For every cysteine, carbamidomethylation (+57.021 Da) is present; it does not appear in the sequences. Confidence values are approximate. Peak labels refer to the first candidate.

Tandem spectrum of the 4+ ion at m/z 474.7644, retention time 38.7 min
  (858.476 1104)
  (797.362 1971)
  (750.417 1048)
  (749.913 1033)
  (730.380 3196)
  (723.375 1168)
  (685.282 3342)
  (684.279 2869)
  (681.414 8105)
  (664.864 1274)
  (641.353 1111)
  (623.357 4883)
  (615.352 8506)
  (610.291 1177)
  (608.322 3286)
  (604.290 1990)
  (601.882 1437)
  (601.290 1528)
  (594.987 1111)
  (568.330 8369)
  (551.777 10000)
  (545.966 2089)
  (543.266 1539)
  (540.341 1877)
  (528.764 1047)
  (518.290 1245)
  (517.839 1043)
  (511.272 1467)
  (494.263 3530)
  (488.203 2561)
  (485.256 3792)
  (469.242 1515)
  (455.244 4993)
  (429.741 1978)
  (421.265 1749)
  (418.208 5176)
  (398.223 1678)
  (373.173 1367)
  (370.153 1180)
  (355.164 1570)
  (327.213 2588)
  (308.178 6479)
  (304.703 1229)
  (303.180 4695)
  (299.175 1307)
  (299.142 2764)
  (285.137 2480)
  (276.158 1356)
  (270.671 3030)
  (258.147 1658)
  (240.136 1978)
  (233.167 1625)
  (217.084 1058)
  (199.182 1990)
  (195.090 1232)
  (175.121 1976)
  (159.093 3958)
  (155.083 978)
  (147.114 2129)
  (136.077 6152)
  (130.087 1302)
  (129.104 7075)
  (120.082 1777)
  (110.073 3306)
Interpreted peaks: H immonium (110.073); F immonium (120.082); y1-H2O (129.104); y1-NH3 (130.087); y1 (147.114); HG internal (195.090); a2 (233.167); y2-H2O (258.147); y2 (276.158); FH internal (285.137); y5-H2O 2+ (299.175); y5 2+ (308.178); DEK-H2O internal (355.164); DEK internal (373.173); b3 (398.223); y7 2+ (429.741); b4 (455.244); PNKE internal (469.242); y8-H2O 2+ (485.256); DEKD internal (488.203); y8 2+ (494.263); y9-NH3 2+ (543.266); y14 3+ (545.966); y9 2+ (551.777); b5 (568.330); y15 3+ (594.987); y10 2+ (608.322); y5 (615.352); b11 2+ (641.353); y11 2+ (664.864); b6 (681.414); y6 (730.380); y13 2+ (749.913); y13 2+ 13C (750.417); y7 (858.476)
Possible identities: {"IFHGILIDEKDPNKEK": "almost certain, 99%"}
Precursor error: +7.0 ppm
Matched intensity: 61%
From protein: Tyrosine-protein kinase RYK (RYK, P34925)
Observed mass: 1895.028 Da
Residues whose order the peaks leave open: P12-K14

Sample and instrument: The sample originates from Homo sapiens. Protease used: trypsin. The fragmentation method was HCD.